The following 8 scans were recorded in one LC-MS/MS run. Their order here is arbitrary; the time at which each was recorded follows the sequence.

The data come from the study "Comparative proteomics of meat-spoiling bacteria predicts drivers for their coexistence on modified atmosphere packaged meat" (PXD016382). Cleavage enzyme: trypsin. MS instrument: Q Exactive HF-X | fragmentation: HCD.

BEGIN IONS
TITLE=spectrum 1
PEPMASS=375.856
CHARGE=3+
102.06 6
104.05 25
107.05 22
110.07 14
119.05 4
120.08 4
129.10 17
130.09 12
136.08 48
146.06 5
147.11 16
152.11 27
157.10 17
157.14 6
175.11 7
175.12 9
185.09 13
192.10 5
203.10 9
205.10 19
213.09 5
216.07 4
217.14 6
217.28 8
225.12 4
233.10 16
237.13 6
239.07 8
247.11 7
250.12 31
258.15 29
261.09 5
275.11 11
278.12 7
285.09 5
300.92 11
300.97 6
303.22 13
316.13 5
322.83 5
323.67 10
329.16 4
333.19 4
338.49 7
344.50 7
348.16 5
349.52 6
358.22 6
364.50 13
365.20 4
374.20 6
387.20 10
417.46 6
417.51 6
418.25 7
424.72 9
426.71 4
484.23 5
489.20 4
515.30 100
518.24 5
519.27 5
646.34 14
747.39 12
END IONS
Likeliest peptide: NYTTMPDRK
Estimated confidence: secure, 99%
Assignments: 104.05 immonium M, 129.10 y1-18, 130.09 y1-17, 136.08 immonium Y, 147.11 y1, 152.11 y2^2+, 175.11 int. TT-28, 185.09 int. PD-28, 203.10 int. TT, 205.10 int. TM-28, 213.09 int. PD, 233.10 int. TM, 250.12 a2, 258.15 y4^2+, 261.09 b2-17, 278.12 b2, 303.22 y2, 323.67 y5^2+, 365.20 y6-18^2+, 374.20 y6^2+, 418.25 y3, 424.72 y7^2+, 515.30 y4, 646.34 y5, 747.39 y6
Elution time: 26.3 minutes

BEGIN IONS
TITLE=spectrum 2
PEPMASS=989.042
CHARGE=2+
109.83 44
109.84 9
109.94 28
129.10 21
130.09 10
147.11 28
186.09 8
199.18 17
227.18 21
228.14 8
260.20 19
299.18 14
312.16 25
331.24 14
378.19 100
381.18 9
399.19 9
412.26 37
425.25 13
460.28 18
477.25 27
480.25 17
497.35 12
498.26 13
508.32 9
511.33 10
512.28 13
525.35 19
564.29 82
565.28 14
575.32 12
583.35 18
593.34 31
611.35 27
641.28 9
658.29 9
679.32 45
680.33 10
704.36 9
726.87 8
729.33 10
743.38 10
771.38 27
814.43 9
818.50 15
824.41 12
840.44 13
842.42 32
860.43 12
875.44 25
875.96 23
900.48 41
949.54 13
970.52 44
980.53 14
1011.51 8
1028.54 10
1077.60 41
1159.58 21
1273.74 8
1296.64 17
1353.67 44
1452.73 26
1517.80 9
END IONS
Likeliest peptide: LIANIVGHMQPVEDEAIK
Estimated confidence: secure, 99%
Assignments: 129.10 y1-18, 130.09 y1-17, 147.11 y1, 199.18 a2, 227.18 b2, 260.20 y2, 299.18 int. IAN, 331.24 y3, 412.26 b4, 460.28 y4, 497.35 a5, 508.32 b5-17, 525.35 b5, 575.32 y5, 641.28 int. PVEDEA, 704.36 y6, 726.87 y13^2+, 818.50 b8, 840.44 y15^2+, 875.96 y16^2+, 900.48 y8, 949.54 b9, 980.53 parent-17^2+, 1011.51 y9-17, 1028.54 y9, 1077.60 b10, 1159.58 y10, 1273.74 b12, 1296.64 y11, 1353.67 y12, 1452.73 y13, 1517.80 b14
Elution time: 50.1 minutes

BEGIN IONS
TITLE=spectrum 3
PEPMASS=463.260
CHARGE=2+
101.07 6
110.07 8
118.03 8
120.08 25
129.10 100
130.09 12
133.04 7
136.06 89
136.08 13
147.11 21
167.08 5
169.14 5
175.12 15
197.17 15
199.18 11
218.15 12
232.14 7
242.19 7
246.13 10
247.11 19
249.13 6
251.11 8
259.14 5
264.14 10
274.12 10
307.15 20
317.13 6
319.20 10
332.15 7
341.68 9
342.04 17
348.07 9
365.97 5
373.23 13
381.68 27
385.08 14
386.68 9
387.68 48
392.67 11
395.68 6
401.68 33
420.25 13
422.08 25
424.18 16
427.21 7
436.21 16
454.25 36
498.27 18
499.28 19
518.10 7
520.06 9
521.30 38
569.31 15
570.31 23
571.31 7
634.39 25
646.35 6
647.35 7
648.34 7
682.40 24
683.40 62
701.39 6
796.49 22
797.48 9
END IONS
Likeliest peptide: QYITTTAK
Estimated confidence: secure, 99%
Assignments: 101.07 a1, 129.10 y1-18, 130.09 y1-17, 136.08 immonium Y, 147.11 y1, 218.15 y2, 264.14 a2, 274.12 b2-18, 319.20 y3, 420.25 y4, 454.25 parent-18^2+, 521.30 y5, 634.39 y6
Elution time: 28.3 minutes

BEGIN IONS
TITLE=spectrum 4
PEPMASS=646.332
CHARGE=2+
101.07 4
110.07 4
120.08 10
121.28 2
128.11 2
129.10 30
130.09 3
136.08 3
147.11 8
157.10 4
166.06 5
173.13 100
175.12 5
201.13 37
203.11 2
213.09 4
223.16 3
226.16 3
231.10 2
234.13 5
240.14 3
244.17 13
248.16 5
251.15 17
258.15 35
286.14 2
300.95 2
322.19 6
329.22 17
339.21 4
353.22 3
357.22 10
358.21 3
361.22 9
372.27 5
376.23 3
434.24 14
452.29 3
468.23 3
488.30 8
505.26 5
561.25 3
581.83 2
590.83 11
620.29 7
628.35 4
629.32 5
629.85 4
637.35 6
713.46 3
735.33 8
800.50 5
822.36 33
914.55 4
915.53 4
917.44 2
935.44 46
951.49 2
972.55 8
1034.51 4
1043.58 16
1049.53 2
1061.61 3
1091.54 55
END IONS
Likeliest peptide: TVGVLSDDEQTK
Estimated confidence: secure, 99%
Assignments: 101.07 immonium Q, 129.10 y1-18, 130.09 y1-17, 147.11 y1, 157.10 int. VG, 173.13 a2, 201.13 b2, 240.14 b3-18, 248.16 y2, 258.15 b3, 329.22 a4, 339.21 b4-18, 357.22 b4, 358.21 y3-18, 376.23 y3, 452.29 b5-18, 468.23 y8^2+, 505.26 y4, 620.29 y5, 735.33 y6, 822.36 y7, 917.44 y8-18, 935.44 y8, 1034.51 y9, 1091.54 y10
Elution time: 34.8 minutes

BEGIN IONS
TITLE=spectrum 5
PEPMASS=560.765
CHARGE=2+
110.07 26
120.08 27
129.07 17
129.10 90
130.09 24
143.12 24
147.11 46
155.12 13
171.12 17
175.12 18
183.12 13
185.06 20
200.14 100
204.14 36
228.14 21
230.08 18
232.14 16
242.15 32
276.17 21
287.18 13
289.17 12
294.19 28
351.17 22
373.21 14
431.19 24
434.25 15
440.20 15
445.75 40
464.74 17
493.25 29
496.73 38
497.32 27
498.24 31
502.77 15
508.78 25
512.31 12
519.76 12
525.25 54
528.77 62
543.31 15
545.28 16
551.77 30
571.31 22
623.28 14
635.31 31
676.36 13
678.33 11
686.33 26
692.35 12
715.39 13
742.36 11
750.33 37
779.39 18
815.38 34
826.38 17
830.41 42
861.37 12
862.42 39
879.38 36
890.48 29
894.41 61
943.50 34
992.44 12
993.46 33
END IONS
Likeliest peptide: AGLEDHFM(+15.99)GK
Estimated confidence: secure, 99%
Assignments: 110.07 immonium H, 120.08 immonium F, 129.07 b2, 129.10 y1-18, 130.09 y1-17, 147.11 y1, 204.14 y2, 242.15 b3, 287.18 y3-64, 351.17 y3, 431.19 y7-18^2+, 434.25 y4-64, 440.20 y7^2+, 464.74 y8-64^2+, 493.25 y9-64^2+, 496.73 y8^2+, 498.24 y4, 525.25 y9^2+, 528.77 parent-64^2+, 551.77 parent-18^2+, 571.31 y5-64, 623.28 b6, 635.31 y5, 686.33 y6-64, 750.33 y6, 815.38 y7-64, 861.37 y7-18, 879.38 y7
Elution time: 32.0 minutes

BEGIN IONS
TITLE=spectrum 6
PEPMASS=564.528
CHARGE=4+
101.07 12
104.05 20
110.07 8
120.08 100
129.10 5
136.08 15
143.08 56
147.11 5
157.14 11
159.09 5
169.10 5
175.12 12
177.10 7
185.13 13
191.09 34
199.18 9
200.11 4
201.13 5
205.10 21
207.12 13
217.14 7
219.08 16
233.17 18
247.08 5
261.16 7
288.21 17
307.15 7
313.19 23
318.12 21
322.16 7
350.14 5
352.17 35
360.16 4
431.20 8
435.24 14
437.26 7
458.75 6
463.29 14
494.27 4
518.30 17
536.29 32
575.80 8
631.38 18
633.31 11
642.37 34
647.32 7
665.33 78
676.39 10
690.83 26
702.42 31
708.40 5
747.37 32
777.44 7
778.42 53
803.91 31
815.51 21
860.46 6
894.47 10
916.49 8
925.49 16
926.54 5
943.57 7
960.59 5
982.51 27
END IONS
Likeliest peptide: SMADMIIIDDYAHHPQEIR
Estimated confidence: secure, 99%
Assignments: 101.07 immonium Q, 104.05 immonium M, 110.07 immonium H, 136.08 immonium Y, 175.12 y1, 191.09 a2, 219.08 b2, 288.21 y2, 318.12 int. MAD, 360.16 int. DMI, 431.20 int. ADMI, 458.75 y7^2+, 494.27 y8^2+, 575.80 y9^2+, 642.37 y5, 690.83 y11^2+, 747.37 y12^2+, 803.91 y13^2+, 860.46 y14^2+, 916.49 y7
Another precursor seems to contribute: FGFIETPYR (2+, m/z 565.30): 205.10 b2, 352.17 b3, 435.24 y3, 536.29 y4, 665.33 y5, 778.42 y6, 925.49 y7, 982.51 y8
Elution time: 51.1 minutes

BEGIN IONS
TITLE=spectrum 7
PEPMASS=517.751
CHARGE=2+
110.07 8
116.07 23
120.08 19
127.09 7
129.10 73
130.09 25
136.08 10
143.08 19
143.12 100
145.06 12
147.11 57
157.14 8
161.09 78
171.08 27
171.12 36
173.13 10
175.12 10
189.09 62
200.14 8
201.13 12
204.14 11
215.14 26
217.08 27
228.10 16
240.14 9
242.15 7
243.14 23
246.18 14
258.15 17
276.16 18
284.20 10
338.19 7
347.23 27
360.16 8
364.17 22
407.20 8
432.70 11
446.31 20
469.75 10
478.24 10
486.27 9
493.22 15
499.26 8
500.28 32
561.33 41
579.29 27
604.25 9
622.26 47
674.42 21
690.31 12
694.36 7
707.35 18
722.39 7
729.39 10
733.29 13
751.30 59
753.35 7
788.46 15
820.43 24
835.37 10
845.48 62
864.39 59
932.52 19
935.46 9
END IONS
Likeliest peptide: GILEEEC(+57.02)GK
Estimated confidence: secure, 99%
Assignments: 129.10 y1-18, 130.09 y1-17, 143.12 a2, 147.11 y1, 171.12 b2, 204.14 y2, 284.20 b3, 364.17 y3, 432.70 y7^2+, 493.22 y4, 604.25 y5-18, 622.26 y5, 733.29 y6-18, 751.30 y6, 864.39 y7
Elution time: 34.2 minutes

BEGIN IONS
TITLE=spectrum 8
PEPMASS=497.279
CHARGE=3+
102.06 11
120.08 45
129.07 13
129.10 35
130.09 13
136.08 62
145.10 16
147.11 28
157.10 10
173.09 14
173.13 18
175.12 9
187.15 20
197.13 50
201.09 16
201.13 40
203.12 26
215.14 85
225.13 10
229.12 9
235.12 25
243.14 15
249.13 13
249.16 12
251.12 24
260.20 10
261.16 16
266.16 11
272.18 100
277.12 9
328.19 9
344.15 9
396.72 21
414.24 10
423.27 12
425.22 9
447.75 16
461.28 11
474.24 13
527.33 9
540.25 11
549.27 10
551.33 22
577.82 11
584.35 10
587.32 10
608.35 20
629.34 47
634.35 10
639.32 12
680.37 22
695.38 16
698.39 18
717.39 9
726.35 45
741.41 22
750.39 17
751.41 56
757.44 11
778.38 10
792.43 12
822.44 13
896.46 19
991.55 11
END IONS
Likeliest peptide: KGEVLGNPSFTVNK
Estimated confidence: secure, 99%
Assignments: 102.06 immonium E, 120.08 immonium F, 129.10 y1-18, 130.09 y1-17, 147.11 y1, 261.16 y2, 396.72 y7^2+, 414.24 b4, 461.28 y4, 527.33 b5, 584.35 b6, 608.35 y5, 695.38 y6, 698.39 b7, 792.43 y7
Elution time: 39.0 minutes